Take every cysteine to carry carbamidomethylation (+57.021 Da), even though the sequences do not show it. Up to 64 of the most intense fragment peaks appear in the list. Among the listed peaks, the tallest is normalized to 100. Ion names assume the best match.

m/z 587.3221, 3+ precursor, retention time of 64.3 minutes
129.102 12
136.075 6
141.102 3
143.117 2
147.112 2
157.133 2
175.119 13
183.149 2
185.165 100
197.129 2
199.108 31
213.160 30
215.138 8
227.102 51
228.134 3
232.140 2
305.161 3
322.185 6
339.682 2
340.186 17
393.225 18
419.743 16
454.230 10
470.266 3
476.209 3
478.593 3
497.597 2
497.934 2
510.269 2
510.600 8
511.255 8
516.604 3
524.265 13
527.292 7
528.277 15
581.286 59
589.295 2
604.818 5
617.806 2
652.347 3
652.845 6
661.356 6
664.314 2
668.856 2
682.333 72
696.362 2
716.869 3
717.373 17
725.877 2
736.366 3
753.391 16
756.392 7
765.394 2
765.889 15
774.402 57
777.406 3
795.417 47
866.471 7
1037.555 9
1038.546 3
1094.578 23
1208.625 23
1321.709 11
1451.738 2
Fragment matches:
ion	m/z
y1 +R	175.119
y2 +F	322.185
y3 +A	393.225
y4 +M	524.265
y5 +G	581.286
y6 +T	682.333
y7 +L	795.417
y8 +K[GG]	1037.555
y9 +G	1094.578
y10 +N	1208.625
y10^2	604.818
y11 +L	1321.709
y11^2	661.356
y12^2 +E	725.877
y13^2 +P	774.402
y13^3	516.604
b2 +VI	213.160
y2-17	305.161
y7-18	777.406
y11-18^2	652.347
y11-17^2	652.845
y12-18^2	716.869
y13-18^2	765.394
y13-17^2	765.889
a2	185.165
int LT-18	197.129
int PE-28	199.108
int LT	215.138
int PE	227.102
int LN	228.134
int IPE	340.186
int PELN	454.230
int LNGK[GG]	527.292
int PELNGK[GG]	753.391
Proposed peptide: VIPELNGK[GG]LTGMAFR
Confidence in the match: almost certain
Calculated monoisotopic mass: 1758.9451 Da; Explained intensity: 82%; Backbone bonds with an ion: 13 of 14; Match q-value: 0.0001; Observed mass: 1758.944 Da; Stretches of unproven order: V1-I2

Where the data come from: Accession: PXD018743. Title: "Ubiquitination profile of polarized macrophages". The sample analysed here came from Mus musculus. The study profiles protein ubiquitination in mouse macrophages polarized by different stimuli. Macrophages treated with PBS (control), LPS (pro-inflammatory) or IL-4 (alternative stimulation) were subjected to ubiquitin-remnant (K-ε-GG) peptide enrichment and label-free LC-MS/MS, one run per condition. Conditions of this sample: material: macrophages; treatment: vehicle (PBS); extract: K-ε-GG ubiquitin remnant peptide enrichment. Peptides were generated by digestion with trypsin. Tandem mass spectra were obtained on Q Exactive by means of HCD fragmentation.